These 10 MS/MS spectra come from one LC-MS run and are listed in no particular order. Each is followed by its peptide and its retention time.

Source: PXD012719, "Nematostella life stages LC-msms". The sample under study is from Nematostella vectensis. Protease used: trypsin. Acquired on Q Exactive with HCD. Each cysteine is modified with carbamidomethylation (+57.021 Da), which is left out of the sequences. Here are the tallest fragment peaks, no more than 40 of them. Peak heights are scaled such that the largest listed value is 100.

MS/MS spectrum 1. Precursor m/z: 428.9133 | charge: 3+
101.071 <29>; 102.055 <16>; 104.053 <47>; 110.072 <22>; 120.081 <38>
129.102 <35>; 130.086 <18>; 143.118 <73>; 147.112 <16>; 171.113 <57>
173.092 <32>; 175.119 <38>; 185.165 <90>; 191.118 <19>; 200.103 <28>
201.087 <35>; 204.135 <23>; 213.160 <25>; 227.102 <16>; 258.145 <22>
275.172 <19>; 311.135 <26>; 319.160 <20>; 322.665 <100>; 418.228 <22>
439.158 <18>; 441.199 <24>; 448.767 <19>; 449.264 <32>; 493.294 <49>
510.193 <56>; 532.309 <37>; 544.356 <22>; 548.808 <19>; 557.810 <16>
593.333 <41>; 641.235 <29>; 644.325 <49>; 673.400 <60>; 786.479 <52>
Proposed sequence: VAEAQIEQLKR
P(correct): 99%
Annotated peaks:
ion	m/z
y1 +R	175.119
y4 +QLK	544.356
y5 +E	673.400
y6 +I	786.479
y8^2 +AQ	493.294
y9^2 +E	557.810
y10^2 +A	593.333
b2 +VA	171.113
y7-H2O^2	448.767
y7-NH3^2	449.264
y9-H2O^2	548.808
a2	143.118
imm(Q)	101.071
imm(E)	102.055
Probably mixed in: HGDEAMLSAVQK/3 at m/z 429.21, with y1 147.112, y2 275.172, b4 439.158, b5 510.193, y5 532.309, b6 641.235
Retention time: 51.6 min

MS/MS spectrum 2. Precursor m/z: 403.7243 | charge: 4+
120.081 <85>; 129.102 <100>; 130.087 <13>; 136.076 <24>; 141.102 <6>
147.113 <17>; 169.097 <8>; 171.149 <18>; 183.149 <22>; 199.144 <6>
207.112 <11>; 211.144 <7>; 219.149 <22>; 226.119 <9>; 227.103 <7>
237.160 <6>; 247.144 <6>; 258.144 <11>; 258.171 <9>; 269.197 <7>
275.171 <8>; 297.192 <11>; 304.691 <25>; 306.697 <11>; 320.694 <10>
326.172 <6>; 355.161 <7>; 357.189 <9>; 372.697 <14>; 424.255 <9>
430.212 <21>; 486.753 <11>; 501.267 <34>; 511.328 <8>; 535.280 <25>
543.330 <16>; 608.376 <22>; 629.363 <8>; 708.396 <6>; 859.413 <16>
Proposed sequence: FVKPAPIDDKPEQK
P(correct): 99%
Annotated peaks:
ion	m/z
y1 +K	147.113
y2 +Q	275.171
y4 +PE	501.267
y5 +K	629.363
y6^2 +D	372.697
y7 +D	859.413
y7^2	430.212
y8^2 +I	486.753
y9^2 +P	535.280
y9^3	357.189
b2 +FV	247.144
b5 +KPA	543.330
b6^2 +P	320.694
y1-H2O	129.102
y1-NH3	130.087
y2-NH3	258.144
a2	219.149
int PA-CO	141.102
int PA	169.097
int PI-CO	183.149
int PI	211.144
int PE	227.103
int KPA	297.192
int PID	326.172
int PEQ	355.161
imm(F)	120.081
Retention time: 48.6 min

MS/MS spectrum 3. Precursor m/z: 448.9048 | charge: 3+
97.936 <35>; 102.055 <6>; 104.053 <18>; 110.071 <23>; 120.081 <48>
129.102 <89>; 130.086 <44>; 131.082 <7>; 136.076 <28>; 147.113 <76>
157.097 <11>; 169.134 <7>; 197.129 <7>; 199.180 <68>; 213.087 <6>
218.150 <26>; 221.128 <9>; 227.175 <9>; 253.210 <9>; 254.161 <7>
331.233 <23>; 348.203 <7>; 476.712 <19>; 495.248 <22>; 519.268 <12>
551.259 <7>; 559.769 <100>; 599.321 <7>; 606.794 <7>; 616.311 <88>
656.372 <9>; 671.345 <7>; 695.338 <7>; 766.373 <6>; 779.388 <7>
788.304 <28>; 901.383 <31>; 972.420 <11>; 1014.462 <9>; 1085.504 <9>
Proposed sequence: IIEEREEDLAK
P(correct): 99%
Annotated peaks:
ion	m/z
y1 +K	147.113
y2 +A	218.150
y3 +L	331.233
y8^2	495.248
y9^2 +E	559.769
y10^2 +I	616.311
b2 +II	227.175
y1-H2O	129.102
y1-NH3	130.086
y9-NH3^2	551.259
a2	199.180
imm(E)	102.055
Retention time: 50.2 min

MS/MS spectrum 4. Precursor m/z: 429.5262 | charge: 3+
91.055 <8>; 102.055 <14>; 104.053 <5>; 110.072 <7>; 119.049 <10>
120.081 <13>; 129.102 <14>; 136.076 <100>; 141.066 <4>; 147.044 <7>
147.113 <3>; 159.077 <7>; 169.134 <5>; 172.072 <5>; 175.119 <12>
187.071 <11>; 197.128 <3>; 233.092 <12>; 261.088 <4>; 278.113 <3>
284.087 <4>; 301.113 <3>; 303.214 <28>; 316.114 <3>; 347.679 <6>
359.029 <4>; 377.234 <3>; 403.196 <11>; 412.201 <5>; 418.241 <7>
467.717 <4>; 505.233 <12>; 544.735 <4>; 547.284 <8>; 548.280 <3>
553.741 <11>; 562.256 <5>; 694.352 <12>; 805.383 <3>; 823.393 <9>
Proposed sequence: YNGEEFEDKR
P(correct): 99%
Annotated peaks:
ion	m/z
y1 +R	175.119
y2 +K	303.214
y3 +D	418.241
y4 +E	547.284
y5 +F	694.352
y5^2	347.679
y6 +E	823.393
y6^2	412.201
y8^2 +GE	505.233
y9^2 +N	562.256
b2 +YN	278.113
y6-H2O	805.383
y6-H2O^2	403.196
y7-H2O^2	467.717
y9-NH3^2	553.741
b2-NH3	261.088
int GE-CO	159.077
int NG	172.072
int GE	187.071
int NGE	301.113
int GEE	316.114
imm(E)	102.055
imm(F)	120.081
imm(Y)	136.076
Retention time: 48.4 min

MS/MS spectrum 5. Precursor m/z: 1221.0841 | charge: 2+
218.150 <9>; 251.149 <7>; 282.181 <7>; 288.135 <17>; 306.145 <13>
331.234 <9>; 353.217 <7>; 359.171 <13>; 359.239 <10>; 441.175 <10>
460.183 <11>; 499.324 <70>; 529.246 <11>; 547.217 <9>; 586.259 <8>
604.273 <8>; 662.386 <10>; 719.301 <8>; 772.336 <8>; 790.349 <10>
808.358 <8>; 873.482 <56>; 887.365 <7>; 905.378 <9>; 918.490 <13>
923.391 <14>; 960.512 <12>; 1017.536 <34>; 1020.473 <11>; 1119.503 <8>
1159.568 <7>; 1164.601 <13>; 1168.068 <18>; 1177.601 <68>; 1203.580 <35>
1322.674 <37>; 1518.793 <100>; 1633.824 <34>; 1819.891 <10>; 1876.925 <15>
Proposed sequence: GFTASTGWDPVTGFGSPNYPALAK
P(correct): 90%
Annotated peaks:
ion	m/z
y2 +AK	218.150
y3 +L	331.234
y5 +PA	499.324
y6 +Y	662.386
y8 +PN	873.482
y9 +S	960.512
y10 +G	1017.536
y11 +F	1164.601
y13 +TG	1322.674
y15 +PV	1518.793
y16 +D	1633.824
y17 +W	1819.891
y18 +G	1876.925
b3 +GFT	306.145
b8	808.358
b9 +D	923.391
b11 +PV	1119.503
b3-H2O	288.135
b4-H2O	359.171
b7-H2O	604.273
b8-H2O	790.349
b9-H2O	905.378
int PAL	282.181
int PALA	353.217
int TGWD	460.183
Retention time: 117.1 min

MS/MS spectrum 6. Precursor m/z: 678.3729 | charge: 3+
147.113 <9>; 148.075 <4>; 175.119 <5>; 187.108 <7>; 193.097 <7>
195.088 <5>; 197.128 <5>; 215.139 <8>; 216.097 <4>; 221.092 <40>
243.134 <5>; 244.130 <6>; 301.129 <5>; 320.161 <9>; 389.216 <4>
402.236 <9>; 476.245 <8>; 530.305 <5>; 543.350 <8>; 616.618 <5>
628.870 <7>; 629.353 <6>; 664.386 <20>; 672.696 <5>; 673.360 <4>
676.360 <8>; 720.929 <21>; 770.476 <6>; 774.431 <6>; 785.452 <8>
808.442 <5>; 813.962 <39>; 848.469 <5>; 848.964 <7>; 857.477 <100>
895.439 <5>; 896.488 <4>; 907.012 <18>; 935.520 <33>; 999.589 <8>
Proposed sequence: YGVSGELATRPIISLSGGQK
P(correct): 99%
Annotated peaks:
ion	m/z
y1 +K	147.113
y4 +GGQ	389.216
y5 +S	476.245
y7 +SL	676.360
y10 +PII	999.589
y12^2 +TR	628.870
y13^2 +A	664.386
y14^2 +L	720.929
y15^2 +E	785.452
y16^2 +G	813.962
y17^2 +S	857.477
y18^2 +V	907.012
y19^2 +G	935.520
b2 +YG	221.092
b3 +V	320.161
y17-H2O^2	848.469
y17-NH3^2	848.964
a2	193.097
p-NH3^3	672.696
int VS	187.108
int EL-CO	215.139
int EL	243.134
int GVS	244.130
Retention time: 84.8 min

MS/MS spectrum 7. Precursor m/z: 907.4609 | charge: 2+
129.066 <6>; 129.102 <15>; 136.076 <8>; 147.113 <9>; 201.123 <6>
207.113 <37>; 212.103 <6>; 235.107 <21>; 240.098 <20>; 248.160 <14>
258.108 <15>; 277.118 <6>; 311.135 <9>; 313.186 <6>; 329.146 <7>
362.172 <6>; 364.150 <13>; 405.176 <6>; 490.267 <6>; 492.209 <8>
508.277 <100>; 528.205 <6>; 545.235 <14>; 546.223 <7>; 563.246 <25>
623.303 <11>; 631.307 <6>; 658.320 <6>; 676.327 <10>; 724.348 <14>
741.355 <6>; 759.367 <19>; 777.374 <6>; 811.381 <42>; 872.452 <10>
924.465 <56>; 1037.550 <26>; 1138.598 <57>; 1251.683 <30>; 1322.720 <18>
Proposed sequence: SFEQALTILSTDPYTK
P(correct): 99%
Annotated peaks:
ion	m/z
y1 +K	147.113
y2 +T	248.160
y4 +PY	508.277
y5 +D	623.303
y6 +T	724.348
y7 +S	811.381
y8 +L	924.465
y9 +I	1037.550
y10 +T	1138.598
y11 +L	1251.683
y12 +A	1322.720
b2 +SF	235.107
b3 +E	364.150
b4 +Q	492.209
b5 +A	563.246
b6 +L	676.327
b7 +T	777.374
y1-H2O	129.102
y4-H2O	490.267
b5-H2O	545.235
b5-NH3	546.223
b6-H2O	658.320
b7-H2O	759.367
b8-H2O	872.452
a2	207.113
int LS	201.123
int EQ-H2O	240.098
int EQ	258.108
int FE	277.118
int EQA-H2O	311.135
int QAL	313.186
int EQA	329.146
int PYT	362.172
int FEQ	405.176
imm(Y)	136.076
Retention time: 119.0 min

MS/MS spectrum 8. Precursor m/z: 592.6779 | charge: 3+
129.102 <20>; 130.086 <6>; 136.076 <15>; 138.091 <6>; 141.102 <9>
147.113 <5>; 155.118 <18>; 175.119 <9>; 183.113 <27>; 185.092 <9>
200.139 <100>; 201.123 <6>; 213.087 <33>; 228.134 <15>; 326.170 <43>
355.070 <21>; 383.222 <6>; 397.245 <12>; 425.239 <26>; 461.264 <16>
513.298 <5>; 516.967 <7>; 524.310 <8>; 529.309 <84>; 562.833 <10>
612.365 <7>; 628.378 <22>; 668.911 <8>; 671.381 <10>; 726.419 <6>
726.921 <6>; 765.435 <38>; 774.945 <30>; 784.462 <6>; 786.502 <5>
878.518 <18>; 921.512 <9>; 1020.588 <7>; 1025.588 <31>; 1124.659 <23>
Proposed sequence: NLPDLVVFLHVPSLGR
P(correct): 99%
Annotated peaks:
ion	m/z
y1 +R	175.119
y5	529.309
y6 +V	628.378
y7 +H	765.435
y7^2	383.222
y8 +L	878.518
y9 +F	1025.588
y9^2	513.298
y10 +V	1124.659
y10^2	562.833
y11^2 +V	612.365
y12^2 +L	668.911
y13^2 +D	726.419
y14^2 +P	774.945
y14^3	516.967
b2 +NL	228.134
a2	200.139
int SL-H2O	183.113
int PS	185.092
int SL	201.123
int PD	213.087
int LPD	326.170
int VPSL	397.245
int PDLV	425.239
int PDLVV	524.310
y13^2 13C	726.921
Retention time: 130.0 min

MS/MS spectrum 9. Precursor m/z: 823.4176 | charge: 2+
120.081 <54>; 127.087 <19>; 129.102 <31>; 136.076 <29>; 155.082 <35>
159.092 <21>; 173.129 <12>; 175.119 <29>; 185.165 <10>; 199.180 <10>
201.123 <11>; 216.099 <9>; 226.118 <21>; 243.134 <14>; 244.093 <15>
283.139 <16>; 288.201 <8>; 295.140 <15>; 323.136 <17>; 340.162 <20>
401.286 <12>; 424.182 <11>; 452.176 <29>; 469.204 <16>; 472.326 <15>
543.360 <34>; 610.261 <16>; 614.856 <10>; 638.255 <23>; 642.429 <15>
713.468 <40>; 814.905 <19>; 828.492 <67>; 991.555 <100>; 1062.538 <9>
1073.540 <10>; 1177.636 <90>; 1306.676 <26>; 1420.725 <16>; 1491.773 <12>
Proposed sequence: GPANEWYDAVAALLR
P(correct): 99%
Annotated peaks:
ion	m/z
y1 +R	175.119
y2 +L	288.201
y3 +L	401.286
y4 +A	472.326
y5 +A	543.360
y6 +V	642.429
y7 +A	713.468
y8 +D	828.492
y9 +Y	991.555
y10 +W	1177.636
y11 +E	1306.676
y12 +N	1420.725
y13 +A	1491.773
b2 +GP	155.082
b3 +A	226.118
b4 +N	340.162
b5 +E	469.204
b4-NH3	323.136
b5-NH3	452.176
b6-NH3	638.255
a2	127.087
p-NH3^2	814.905
int NE-CO	216.099
int NE	244.093
int PAN	283.139
imm(Y)	136.076
imm(W)	159.092
Retention time: 146.8 min

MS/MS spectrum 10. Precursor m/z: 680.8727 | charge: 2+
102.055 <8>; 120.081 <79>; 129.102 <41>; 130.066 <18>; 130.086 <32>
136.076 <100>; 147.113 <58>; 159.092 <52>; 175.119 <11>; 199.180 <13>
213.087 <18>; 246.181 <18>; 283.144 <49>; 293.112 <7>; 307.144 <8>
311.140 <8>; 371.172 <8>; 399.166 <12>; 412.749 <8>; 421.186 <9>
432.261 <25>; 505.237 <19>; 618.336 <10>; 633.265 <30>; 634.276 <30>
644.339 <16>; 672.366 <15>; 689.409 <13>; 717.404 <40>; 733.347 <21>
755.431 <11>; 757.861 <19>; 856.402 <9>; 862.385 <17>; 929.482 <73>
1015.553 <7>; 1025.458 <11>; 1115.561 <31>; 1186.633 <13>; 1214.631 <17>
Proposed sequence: RIGQYVPDWVK
P(correct): 99%
Annotated peaks:
ion	m/z
y1 +K	147.113
y2 +V	246.181
y3 +W	432.261
y5 +PD	644.339
b5	618.336
b6 +V	717.404
b8 +PD	929.482
b9 +W	1115.561
b10 +V	1214.631
y1-H2O	129.102
y1-NH3	130.086
y10-H2O	1186.633
a6	689.409
int PD	213.087
int PDW	399.166
imm(Y)	136.076
imm(W)	159.092
Retention time: 77.8 min